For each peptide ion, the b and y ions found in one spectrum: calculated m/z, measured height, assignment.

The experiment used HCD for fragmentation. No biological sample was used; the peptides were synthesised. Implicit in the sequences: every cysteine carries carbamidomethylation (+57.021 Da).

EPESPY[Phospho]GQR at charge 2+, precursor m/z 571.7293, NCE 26
227.103 20 = b2, 303.178 20 = y2,
350.644 750 = y5^2, 356.145 10 = b3,
360.199 140 = y3, 394.160 490 = y6^2,
443.177 20 = b4, 458.682 60 = y7^2,
507.208 90 = y8^2, 603.229 80 = y4,
700.281 1000 = y5, 787.313 300 = y6,
916.356 60 = y7

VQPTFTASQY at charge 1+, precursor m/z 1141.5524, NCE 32
228.134 760 = b2, 310.140 240 = y2,
397.172 180 = y3, 426.235 100 = b4,
468.209 60 = y4, 569.257 340 = y5,
573.303 110 = b5, 674.351 110 = b6,
716.325 190 = y6, 745.388 230 = b7,
832.420 90 = b8, 914.425 1000 = y8

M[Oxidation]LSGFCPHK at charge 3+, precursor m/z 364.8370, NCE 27
147.113 210 = y1, 191.116 140 = y3^2,
261.127 90 = b2, 271.131 130 = y4^2,
284.172 430 = y2, 344.665 160 = y5^2,
373.176 200 = y6^2, 381.224 1000 = y3,
405.180 80 = b4, 416.692 370 = y7^2,
473.234 10 = y8^2, 541.255 270 = y4,
552.249 30 = b5, 688.324 110 = y5,
745.345 160 = y6, 809.332 20 = b7,
832.377 100 = y7

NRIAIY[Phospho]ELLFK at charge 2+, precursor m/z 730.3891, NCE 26
147.113 500 = y1, 271.151 90 = b2,
294.181 740 = y2, 384.235 340 = b3,
407.265 110 = y3, 527.260 170 = b8^2,
583.802 140 = b9^2, 940.429 420 = b7,
1053.513 500 = b8, 1076.543 400 = y8,
1166.597 1000 = b9, 1189.627 140 = y9,
1313.665 340 = b10

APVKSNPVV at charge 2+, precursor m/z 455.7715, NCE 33
118.086 50 = y1, 169.097 120 = b2,
217.155 10 = y2, 268.166 40 = b3,
299.171 20 = b6^2, 314.207 30 = y3,
396.261 40 = b4, 420.253 20 = y8^2,
483.293 20 = b5, 597.336 1000 = b6,
643.377 40 = y6, 742.446 50 = y7,
793.457 40 = b8, 839.499 10 = y8

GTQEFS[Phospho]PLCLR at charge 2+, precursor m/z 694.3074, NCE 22
159.076 80 = b2, 175.119 280 = y1,
287.135 190 = b3, 288.203 340 = y2,
416.178 550 = b4, 448.234 410 = y3,
486.722 60 = y7^2, 551.244 40 = y8^2,
561.318 60 = y4, 563.246 380 = b5,
615.273 790 = y9^2, 658.370 960 = y5,
665.797 220 = y10^2, 730.244 40 = b6,
825.369 1000 = y6, 940.381 40 = b8,
972.437 970 = y7, 1101.480 490 = y8,
1213.496 100 = b10

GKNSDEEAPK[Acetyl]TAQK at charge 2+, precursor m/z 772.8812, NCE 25
147.113 80 = y1, 186.124 320 = b2,
275.171 110 = y2, 300.167 90 = b3,
346.208 160 = y3, 387.199 70 = b4,
447.256 190 = y4, 502.226 360 = b5,
600.281 20 = b11^2, 617.362 60 = y5,
631.268 120 = b6, 635.799 20 = b12^2,
680.323 90 = y12^2, 699.828 80 = b13^2,
714.414 1000 = y6, 744.370 30 = y13^2,
760.311 250 = b7, 785.452 460 = y7,
831.348 640 = b8, 914.494 310 = y8,
1043.537 390 = y9, 1098.506 130 = b10,
1158.564 190 = y10, 1199.554 120 = b11,
1245.596 240 = y11, 1270.591 100 = b12,
1359.639 310 = y12, 1398.650 60 = b13

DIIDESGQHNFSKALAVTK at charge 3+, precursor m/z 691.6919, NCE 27
147.113 53 = y1, 229.118 436 = b2,
248.160 74 = y2, 342.202 53 = b3,
347.229 43 = y3, 418.266 43 = y4,
457.229 32 = b4, 539.816 21 = y10^2,
586.272 21 = b5, 602.387 32 = y6,
608.346 43 = y11^2, 700.886 138 = y13^2,
744.402 309 = y14^2, 808.923 255 = y15^2,
817.514 21 = y8, 866.437 1000 = y16^2,
922.979 904 = y17^2, 964.583 21 = y9,
1078.625 32 = y10, 1215.684 21 = y11

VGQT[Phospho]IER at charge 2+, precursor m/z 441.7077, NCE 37
157.097 330 = b2, 175.119 1000 = y1,
285.156 70 = b3, 304.162 990 = y2,
417.246 910 = y3, 783.340 220 = y6

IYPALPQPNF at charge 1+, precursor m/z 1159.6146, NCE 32
277.155 70 = b2, 280.129 60 = y2,
374.207 40 = b3, 377.182 1000 = y3,
445.245 110 = b4, 505.241 20 = y4,
558.329 80 = b5, 602.293 270 = y5,
655.381 20 = b6, 715.377 50 = y6,
783.440 20 = b7, 883.467 60 = y8,
1046.531 20 = y9

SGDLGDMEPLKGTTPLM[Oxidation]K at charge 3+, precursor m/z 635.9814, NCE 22
145.061 60 = b2, 147.113 10 = y1,
260.088 320 = b3, 373.172 120 = b4,
430.193 40 = b5, 504.285 10 = y4,
545.220 20 = b6, 551.320 60 = y10^2,
615.842 30 = y11^2, 681.362 90 = y12^2,
738.875 160 = y13^2, 763.402 20 = y7,
767.386 1000 = y14^2, 805.303 10 = b8,
823.928 240 = y15^2, 881.442 120 = y16^2,
909.952 30 = y17^2